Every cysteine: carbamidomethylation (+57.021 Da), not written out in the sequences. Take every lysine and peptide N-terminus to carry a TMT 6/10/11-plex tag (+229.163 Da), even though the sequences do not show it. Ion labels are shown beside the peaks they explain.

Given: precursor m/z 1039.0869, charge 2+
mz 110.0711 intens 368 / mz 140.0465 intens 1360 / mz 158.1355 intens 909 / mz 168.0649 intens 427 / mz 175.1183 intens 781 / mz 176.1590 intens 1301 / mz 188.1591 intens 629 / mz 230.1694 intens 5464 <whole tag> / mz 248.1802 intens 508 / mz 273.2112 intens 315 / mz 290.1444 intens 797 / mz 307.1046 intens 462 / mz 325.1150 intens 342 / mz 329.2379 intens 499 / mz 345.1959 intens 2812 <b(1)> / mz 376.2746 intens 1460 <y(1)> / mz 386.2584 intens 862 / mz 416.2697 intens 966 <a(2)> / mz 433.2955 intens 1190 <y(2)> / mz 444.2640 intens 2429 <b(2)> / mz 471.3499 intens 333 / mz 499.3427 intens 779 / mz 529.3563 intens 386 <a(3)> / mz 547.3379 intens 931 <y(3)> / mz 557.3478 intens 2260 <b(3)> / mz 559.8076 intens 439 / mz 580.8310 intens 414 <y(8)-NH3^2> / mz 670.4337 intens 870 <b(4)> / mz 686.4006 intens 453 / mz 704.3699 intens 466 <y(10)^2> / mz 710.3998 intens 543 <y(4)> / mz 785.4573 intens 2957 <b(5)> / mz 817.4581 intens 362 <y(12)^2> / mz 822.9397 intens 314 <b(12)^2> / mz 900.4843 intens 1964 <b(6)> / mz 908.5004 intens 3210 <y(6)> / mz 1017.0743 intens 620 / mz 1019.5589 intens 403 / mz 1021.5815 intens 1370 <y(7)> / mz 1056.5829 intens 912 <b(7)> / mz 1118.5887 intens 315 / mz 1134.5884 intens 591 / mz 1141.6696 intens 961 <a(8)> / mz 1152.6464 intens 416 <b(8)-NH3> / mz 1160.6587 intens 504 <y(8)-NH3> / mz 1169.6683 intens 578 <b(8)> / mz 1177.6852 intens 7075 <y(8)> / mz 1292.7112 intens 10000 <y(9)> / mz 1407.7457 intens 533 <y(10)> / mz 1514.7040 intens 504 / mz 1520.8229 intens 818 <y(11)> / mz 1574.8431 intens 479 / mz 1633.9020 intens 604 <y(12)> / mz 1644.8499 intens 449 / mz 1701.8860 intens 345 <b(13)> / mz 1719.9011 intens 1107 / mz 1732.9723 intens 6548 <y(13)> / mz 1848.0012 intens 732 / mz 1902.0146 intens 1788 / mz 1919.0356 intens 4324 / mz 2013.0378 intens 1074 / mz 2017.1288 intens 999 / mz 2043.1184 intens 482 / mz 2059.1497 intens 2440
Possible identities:
1) DVIIDDRLPTYNGK (confident)
Monoisotopic mass: 2076.1621 Da
Intensity explained: 68%
Bonds covered: 12 of 13
Order taken from the database: P9-T10

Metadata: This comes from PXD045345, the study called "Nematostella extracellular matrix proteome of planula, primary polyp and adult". Organism: Nematostella vectensis. Experimental condition: material: decellularized mesoglea (extracellular matrix). Protease for the digest: trypsin. Which instrument? Q Exactive.